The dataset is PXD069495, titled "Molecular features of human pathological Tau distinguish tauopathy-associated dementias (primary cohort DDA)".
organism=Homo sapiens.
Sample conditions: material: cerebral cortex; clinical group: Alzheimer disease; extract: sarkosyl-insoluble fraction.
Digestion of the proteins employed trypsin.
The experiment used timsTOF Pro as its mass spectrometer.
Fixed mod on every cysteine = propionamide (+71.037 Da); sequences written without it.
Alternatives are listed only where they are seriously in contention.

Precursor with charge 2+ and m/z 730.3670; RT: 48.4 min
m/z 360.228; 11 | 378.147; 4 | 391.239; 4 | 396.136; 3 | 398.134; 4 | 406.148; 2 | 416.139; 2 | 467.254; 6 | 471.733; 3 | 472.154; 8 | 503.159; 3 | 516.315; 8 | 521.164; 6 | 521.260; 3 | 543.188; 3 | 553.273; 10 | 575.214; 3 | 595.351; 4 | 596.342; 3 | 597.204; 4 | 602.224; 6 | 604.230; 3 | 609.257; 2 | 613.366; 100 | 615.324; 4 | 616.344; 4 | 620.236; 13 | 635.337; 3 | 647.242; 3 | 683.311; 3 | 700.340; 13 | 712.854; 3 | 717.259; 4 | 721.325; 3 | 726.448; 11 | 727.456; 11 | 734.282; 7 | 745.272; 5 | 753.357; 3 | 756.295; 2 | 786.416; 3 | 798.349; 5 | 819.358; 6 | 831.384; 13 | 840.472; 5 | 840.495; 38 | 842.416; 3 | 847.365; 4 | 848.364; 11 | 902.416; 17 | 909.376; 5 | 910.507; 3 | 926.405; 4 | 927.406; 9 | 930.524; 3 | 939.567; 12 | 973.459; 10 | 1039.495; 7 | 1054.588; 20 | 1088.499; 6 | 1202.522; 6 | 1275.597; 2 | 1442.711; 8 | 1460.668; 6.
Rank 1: SSGCDVNLPGVNVK
Reliability: 99%
Other possibilities: none close
Mods: only the fixed ones
Calculated monoisotopic mass: 1458.7137 Da
Precursor mass error: +3.9 ppm
Share of listed intensity explained: 50%
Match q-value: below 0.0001
Source protein: Neuroblast differentiation-associated protein AHNAK (AHNAK, Q09666)
Neutral mass: 1458.719 Da
Order not shown by the fragments: S1-C4, G10-V11, N12-K14
Fragment ions: y3 (360.228), y5 (516.315), y6 (613.366), y7 (726.448), y8 (840.495), y9 (939.567), y10 (1054.588), b5 (521.164), b6 (620.236), b7 (734.282), b8 (847.365), y6-NH3 (596.342), b5-H2O (503.159), b6-H2O (602.224), b7-NH3 (717.259), b9-H2O (926.405)